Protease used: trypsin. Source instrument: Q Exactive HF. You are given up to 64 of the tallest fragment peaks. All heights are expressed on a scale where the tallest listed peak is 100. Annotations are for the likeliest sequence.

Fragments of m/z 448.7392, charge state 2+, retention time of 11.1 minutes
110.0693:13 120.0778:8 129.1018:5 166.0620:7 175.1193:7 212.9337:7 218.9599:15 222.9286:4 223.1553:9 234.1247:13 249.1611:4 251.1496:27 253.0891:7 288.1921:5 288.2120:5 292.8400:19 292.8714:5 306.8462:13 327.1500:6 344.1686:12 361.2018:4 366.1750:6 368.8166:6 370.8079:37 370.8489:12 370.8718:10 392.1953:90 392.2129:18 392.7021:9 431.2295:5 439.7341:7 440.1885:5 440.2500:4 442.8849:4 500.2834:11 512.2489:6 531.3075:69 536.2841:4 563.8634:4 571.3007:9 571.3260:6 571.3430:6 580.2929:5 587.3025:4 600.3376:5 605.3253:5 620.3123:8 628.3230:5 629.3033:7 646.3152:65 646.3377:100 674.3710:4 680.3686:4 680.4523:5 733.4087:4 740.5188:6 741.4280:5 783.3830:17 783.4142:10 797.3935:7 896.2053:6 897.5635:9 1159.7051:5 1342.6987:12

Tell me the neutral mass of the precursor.
895.464 Da, calculated as (m/z − 1.00728) × 2.

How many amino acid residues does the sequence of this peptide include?
It contains 7 residues.

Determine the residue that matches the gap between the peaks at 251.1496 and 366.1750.
The spacing comes out at 115.0254. That corresponds to aspartate (D), residue mass 115.0269.

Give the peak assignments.
110.07 (Imm-H) | 175.12 (y1) | 223.16 (a2) | 251.15 (b2) | 344.17 (y2-NH3) | 361.20 (y2) | 366.18 (b3) | 392.20 (y6^2) | 439.73 (prec-H2O^2) | 531.31 (y4) | 536.28 (b5) | 628.32 (y5-H2O) | 629.30 (y5-NH3) | 646.34 (y5) | 783.38 (y6)

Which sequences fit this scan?
IHDGLWR
Conf.: 98%

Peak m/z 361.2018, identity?
The signal at m/z 361.2018 is annotated y2: the last 2 residues (WR), charge 1+.

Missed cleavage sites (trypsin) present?
No, none.

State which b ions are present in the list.
b2, b3 and b5.

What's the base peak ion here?
At m/z 646.3377: y5, corresponding to the last 5 residues (DGLWR), charge 1+.